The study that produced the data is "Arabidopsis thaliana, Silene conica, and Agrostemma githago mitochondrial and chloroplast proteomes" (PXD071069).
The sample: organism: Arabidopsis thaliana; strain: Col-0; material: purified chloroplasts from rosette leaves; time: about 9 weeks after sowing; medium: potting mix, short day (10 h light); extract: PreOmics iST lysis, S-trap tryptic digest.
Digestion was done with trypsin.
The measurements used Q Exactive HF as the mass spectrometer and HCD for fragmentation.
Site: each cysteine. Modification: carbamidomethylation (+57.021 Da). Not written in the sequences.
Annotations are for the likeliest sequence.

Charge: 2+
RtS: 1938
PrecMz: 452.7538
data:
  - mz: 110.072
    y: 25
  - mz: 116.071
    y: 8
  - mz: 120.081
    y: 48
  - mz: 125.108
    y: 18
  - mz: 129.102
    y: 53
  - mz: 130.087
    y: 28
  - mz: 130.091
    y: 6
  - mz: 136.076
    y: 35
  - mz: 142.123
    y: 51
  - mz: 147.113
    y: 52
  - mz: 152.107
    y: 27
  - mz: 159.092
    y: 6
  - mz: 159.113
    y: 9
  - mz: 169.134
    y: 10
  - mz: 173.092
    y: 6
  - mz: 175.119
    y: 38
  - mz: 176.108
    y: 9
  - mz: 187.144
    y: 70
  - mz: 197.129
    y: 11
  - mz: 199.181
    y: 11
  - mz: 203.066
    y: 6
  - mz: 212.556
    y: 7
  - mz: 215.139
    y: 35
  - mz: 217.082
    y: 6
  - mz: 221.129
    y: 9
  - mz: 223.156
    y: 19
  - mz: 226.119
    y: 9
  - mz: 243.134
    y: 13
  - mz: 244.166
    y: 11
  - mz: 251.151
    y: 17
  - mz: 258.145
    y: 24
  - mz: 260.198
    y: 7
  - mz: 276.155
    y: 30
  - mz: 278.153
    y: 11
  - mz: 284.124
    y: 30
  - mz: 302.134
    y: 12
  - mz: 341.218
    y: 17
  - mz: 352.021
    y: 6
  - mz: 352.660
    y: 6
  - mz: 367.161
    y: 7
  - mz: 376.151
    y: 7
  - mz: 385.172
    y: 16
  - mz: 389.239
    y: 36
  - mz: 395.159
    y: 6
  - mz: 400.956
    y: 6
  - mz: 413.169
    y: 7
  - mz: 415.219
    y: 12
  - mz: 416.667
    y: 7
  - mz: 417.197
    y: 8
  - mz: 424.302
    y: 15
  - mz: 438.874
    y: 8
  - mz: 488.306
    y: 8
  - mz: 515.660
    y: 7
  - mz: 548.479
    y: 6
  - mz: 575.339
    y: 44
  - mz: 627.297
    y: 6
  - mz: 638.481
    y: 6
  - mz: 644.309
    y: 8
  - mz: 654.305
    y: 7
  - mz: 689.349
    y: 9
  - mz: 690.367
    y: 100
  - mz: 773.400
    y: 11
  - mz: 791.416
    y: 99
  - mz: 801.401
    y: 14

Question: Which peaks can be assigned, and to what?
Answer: 690.37 y6, 791.42 y7, 187.14 a2, 129.10 y1-H2O, 147.11 y1, 575.34 y5, 389.24 y3, 215.14 b2, 276.16 y2, 284.12 DSV-H2O internal, 130.09 y1-NH3, 258.15 y2-H2O, 243.13 LE internal, 415.22 DSVL internal, 302.13 DSV internal, 773.40 y7-H2O, 197.13 b2-H2O, 488.31 y4, 417.20 b4, 203.07 DS internal, 217.08 TD internal

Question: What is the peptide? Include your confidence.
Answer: LTDSVLEK [secure]

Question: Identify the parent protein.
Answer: Prolyl endopeptidase (At1g76140, F4I2A0, Arabidopsis thaliana), residues 120 to 127; number of other genes with the same peptide: 5.

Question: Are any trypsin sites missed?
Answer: None.

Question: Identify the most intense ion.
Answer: The signal at m/z 690.367 is annotated y6: the last 6 residues (DSVLEK), charge 1+.

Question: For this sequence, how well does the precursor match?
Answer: By calculation the m/z is 452.7529, which means an error of +1.9 ppm.